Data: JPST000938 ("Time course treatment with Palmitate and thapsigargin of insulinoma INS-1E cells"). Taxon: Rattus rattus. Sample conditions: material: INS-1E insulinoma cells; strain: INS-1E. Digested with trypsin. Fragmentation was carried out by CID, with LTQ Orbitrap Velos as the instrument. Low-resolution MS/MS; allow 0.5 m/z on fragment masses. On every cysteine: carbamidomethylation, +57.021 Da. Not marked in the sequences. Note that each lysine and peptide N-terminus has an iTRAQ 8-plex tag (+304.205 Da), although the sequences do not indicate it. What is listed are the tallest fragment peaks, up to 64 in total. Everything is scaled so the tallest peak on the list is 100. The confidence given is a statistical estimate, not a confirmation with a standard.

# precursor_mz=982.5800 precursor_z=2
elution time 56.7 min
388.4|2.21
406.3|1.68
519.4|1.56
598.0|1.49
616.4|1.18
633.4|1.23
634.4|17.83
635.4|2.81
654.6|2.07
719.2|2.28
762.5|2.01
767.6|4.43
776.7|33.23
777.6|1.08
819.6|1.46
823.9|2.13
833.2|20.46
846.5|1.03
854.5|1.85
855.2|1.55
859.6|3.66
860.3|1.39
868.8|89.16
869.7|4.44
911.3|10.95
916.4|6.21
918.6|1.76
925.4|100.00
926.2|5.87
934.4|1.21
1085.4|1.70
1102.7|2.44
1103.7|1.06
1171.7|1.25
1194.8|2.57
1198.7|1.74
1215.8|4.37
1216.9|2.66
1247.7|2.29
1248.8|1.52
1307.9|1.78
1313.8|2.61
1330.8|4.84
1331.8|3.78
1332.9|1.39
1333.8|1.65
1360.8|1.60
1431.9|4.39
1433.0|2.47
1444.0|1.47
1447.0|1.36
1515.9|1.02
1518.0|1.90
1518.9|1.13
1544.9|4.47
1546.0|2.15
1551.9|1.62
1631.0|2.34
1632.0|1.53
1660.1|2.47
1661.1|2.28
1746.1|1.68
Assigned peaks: 1330.8 y9 | 634.4 b3 | 762.5 b4 | 1194.8 b5 | 654.6 b6(2+) | 719.2 b7(2+) | 776.7 b8(2+) | 833.2 b9(2+) | 868.8 b10(2+) | 925.4 b11(2+) | 1313.8 y9-NH3 | 635.4 b3+i | 1331.8 y9+i
Hits:
1. TLDQKLEDIALP | 0.99
Mods: only the fixed ones; Molecular formula: C74[13C]14H150N20[15N]2O27; Theoretical neutral mass: 1963.1451 Da; Share of listed intensity explained: 71%; Bond coverage: 9 of 11; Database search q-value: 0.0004; Measured neutral mass: 1963.145 Da; Residues the ladder does not order: T1-D3